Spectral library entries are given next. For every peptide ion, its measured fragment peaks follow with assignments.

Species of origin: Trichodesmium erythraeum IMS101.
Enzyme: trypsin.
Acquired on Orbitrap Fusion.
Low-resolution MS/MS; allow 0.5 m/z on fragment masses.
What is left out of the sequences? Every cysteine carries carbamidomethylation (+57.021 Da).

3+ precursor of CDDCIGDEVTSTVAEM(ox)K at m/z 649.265
136.0 = 0.57
143.1 = 0.65
147.1 = 0.53 y1+
171.1 = 0.44
173.1 = 0.59
201.2 = 0.36
230.1 = 0.48
245.0 = 0.46
249.1 = 0.36
268.1 = 0.41
272.1 = 0.46
276.0 = 0.36 b2+
306.2 = 0.72
359.2 = 0.38
373.2 = 0.39
391.0 = 0.44 b3+
407.2 = 0.37
430.3 = 0.44
440.1 = 0.36
470.1 = 0.36
482.2 = 0.42
494.2 = 0.65 y4+
505.2 = 0.46
530.2 = 0.35
533.2 = 0.40
534.2 = 0.55
545.3 = 0.42
551.0 = 0.55 b4+
557.0 = 0.41
573.3 = 0.55
577.3 = 0.45
593.4 = 0.56 y5+
595.3 = 0.55
607.3 = 0.38
632.3 = 0.58
640.2 = 0.39
640.9 = 0.99
646.1 = 0.37
707.3 = 0.37
717.3 = 0.43
718.4 = 0.49
722.9 = 0.44
723.3 = 0.50
723.9 = 0.41
730.3 = 0.41
761.4 = 0.39
765.4 = 0.52
781.3 = 0.40 y7+
782.3 = 0.49
796.4 = 0.41
804.5 = 0.42
818.4 = 1.00
826.4 = 0.55
830.2 = 0.36
847.4 = 0.36
848.4 = 0.71
882.4 = 0.56 y8+
883.5 = 0.58
899.4 = 0.35
921.5 = 0.53
965.3 = 0.69 b8+
1011.5 = 0.41
1012.5 = 0.45
1018.5 = 0.44
Confidence: 99%

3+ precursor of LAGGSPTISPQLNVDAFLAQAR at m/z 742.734
175.1 = 0.13 y1+
185.1 = 0.14 b2+
186.1 = 0.14
199.1 = 0.21
201.1 = 0.11
226.1 = 0.23
227.2 = 0.11
297.2 = 0.12
299.1 = 0.10 b4+
315.1 = 0.16
339.2 = 0.11
340.2 = 0.11
341.1 = 0.13
358.2 = 0.10 a5+
399.2 = 0.16
400.3 = 0.10
426.3 = 0.10
428.2 = 0.13 y4-NH3+
436.2 = 0.12
445.3 = 0.54 y4+
446.2 = 0.11 y4+ 13C
453.2 = 0.17
505.2 = 0.12 b11++
540.3 = 0.12 y5-H2O+
542.4 = 0.11
549.3 = 0.11
552.2 = 0.13
553.2 = 0.12
554.2 = 0.15
558.3 = 0.39 y5+
559.3 = 0.15 y5+ 13C
566.2 = 0.16 b7-H2O+
584.3 = 0.13 b7+
607.3 = 0.10
618.4 = 0.11
626.3 = 0.14
647.3 = 0.10
661.3 = 0.13
697.3 = 0.19 b8+
705.4 = 0.39 y6+
706.3 = 0.32
707.4 = 0.10
748.4 = 0.11
766.4 = 0.16 b9-H2O+
767.4 = 0.14
776.4 = 0.61 y7+
777.4 = 0.34 y7+ 13C
778.4 = 0.12
784.4 = 0.11 b9+
891.5 = 1.00 y8+
892.5 = 0.56 y8+ 13C
893.4 = 0.25
990.5 = 0.31 y9+
991.5 = 0.21 y9+ 13C
992.5 = 0.12
1009.5 = 0.14 b11+
1057.5 = 0.30 y21++
1058.6 = 0.23
1060.5 = 0.12
1087.6 = 0.13 y10-NH3+
1104.5 = 0.32 y10+
1105.6 = 0.35
1106.6 = 0.11
1218.5 = 0.15
Confidence: 99%

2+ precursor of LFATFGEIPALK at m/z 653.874
129.1 = 0.03 y1-H2O+
136.1 = 0.05
137.5 = 0.05
147.1 = 0.04 y1+
169.1 = 0.08
173.2 = 0.04
175.1 = 0.03
187.0 = 0.03
191.2 = 0.03
219.2 = 0.03
221.1 = 0.04
231.1 = 0.03
233.1 = 0.48 a2+
234.1 = 0.07
249.1 = 0.04
251.1 = 0.03
260.2 = 0.10 y2+
261.1 = 0.33 b2+
262.1 = 0.03
282.2 = 0.12
283.2 = 0.03
300.2 = 0.04
302.1 = 0.08
320.1 = 0.04
331.2 = 0.04 y3+
332.2 = 0.09 b3+
334.2 = 0.06
363.2 = 0.03
410.2 = 0.04 y4-H2O+
411.2 = 0.05 y4-NH3+
415.2 = 0.04 b4-H2O+
419.2 = 0.03
428.3 = 1.00 y4+
429.3 = 0.19 y4+ 13C
435.1 = 0.06
488.2 = 0.04
506.3 = 0.05
514.8 = 0.03
520.2 = 0.04
520.7 = 0.03
524.3 = 0.04
541.3 = 0.13 y5+
542.4 = 0.03 y5+ 13C
548.2 = 0.03
581.3 = 0.03
601.2 = 0.05
603.3 = 0.04
615.3 = 0.04
619.2 = 0.03 b6-H2O+
670.4 = 0.04 y6+
727.4 = 0.32 y7+
728.4 = 0.13 y7+ 13C
749.4 = 0.03
784.3 = 0.11
785.4 = 0.03
845.4 = 0.03
874.4 = 0.16 y8+
875.5 = 0.06 y8+ 13C
942.5 = 0.03
975.5 = 0.09 y9+
976.6 = 0.06
1028.6 = 0.03 y10-H2O+
1046.5 = 0.14 y10+
1047.5 = 0.07 b10+
Confidence: 99%

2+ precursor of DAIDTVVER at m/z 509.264
129.0 = 0.05
130.2 = 0.05
136.1 = 0.10
157.1 = 0.05 y1-H2O+
158.1 = 0.07 y1-NH3+
159.1 = 0.21 a2+
175.1 = 0.25 y1+
187.1 = 0.18 b2+
201.1 = 0.07
215.1 = 0.04
229.1 = 0.10
269.0 = 0.04
270.1 = 0.06
272.1 = 0.07 a3+
286.1 = 0.05 y2-H2O+
298.1 = 0.05
304.2 = 0.04 y2+
312.2 = 0.05
316.1 = 0.06
321.1 = 0.04
367.1 = 0.04
383.2 = 0.05
386.2 = 0.07 y3-NH3+
403.2 = 0.20 y3+
404.1 = 0.05 y3+ 13C
409.2 = 0.11
410.2 = 0.05
415.4 = 0.05
452.1 = 0.05
455.3 = 0.07
462.3 = 0.18
484.2 = 0.10
502.3 = 0.12 y4+
538.3 = 0.12
539.3 = 0.05
569.2 = 0.06
577.3 = 0.15
597.3 = 0.09 b6-H2O+
602.3 = 0.04
603.3 = 0.44 y5+
604.3 = 0.14 y5+ 13C
648.3 = 0.17
649.3 = 0.09
650.3 = 0.05
666.3 = 0.08
674.3 = 0.05
698.3 = 0.07
700.3 = 0.21 y6-H2O+
701.3 = 0.12
717.3 = 0.05
718.4 = 1.00 y6+
718.9 = 0.06
719.4 = 0.36
720.3 = 0.06
726.3 = 0.15
727.3 = 0.10
749.4 = 0.33
750.3 = 0.05
813.5 = 0.05 y7-H2O+
831.5 = 0.23 y7+
832.5 = 0.12 y7+ 13C
862.4 = 0.08
880.4 = 0.05
919.5 = 0.23
Confidence: 99%

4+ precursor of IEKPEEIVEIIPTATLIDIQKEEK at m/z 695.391
129.2 = 0.14
171.1 = 0.13
199.2 = 0.19
215.1 = 0.26 a2+
227.2 = 0.13
229.1 = 0.13
240.1 = 0.12
243.1 = 0.22 b2+
252.2 = 0.13
258.2 = 0.13
270.1 = 0.13
342.2 = 0.15
353.2 = 0.24 b3-H2O+
356.2 = 0.16
371.2 = 0.22 b3+
466.3 = 0.19
469.2 = 0.23
470.2 = 0.14
484.3 = 0.29
533.3 = 0.16 y4+
534.3 = 0.15
577.3 = 0.30
579.3 = 0.13 b5-H2O+
597.3 = 0.23 b5+
598.3 = 0.17
644.4 = 0.13 y11++ or y5-NH3+
676.3 = 0.16
712.4 = 0.20
726.3 = 0.34 b6+
727.4 = 0.18 b6+ 13C
734.4 = 0.13 y13-H2O++
734.9 = 0.14
743.4 = 0.96
743.9 = 1.00 y13++
744.4 = 0.78
744.9 = 0.26
774.4 = 0.24 y6+
775.4 = 0.15 y6+ 13C
800.0 = 0.17
800.4 = 0.18 y14++
825.4 = 0.29
826.5 = 0.17
839.4 = 0.44 b7+
840.4 = 0.32
889.4 = 0.40 y7+
890.5 = 0.30
938.5 = 0.20 b8+
939.4 = 0.19
1002.5 = 0.45 y8+
1003.5 = 0.26 y8+ 13C
1004.5 = 0.13
1067.5 = 0.53 b9+
1068.5 = 0.46 b9+ 13C
1069.5 = 0.13
1115.6 = 0.21 y9+
1116.6 = 0.21
1180.6 = 0.19 b10+
1181.6 = 0.20
1216.7 = 0.24 y10+
1217.6 = 0.17 y10+ 13C
1287.6 = 0.16 y11+
1288.7 = 0.13 y11+ 13C
1485.8 = 0.13 y13+
1486.7 = 0.17
Confidence: 99%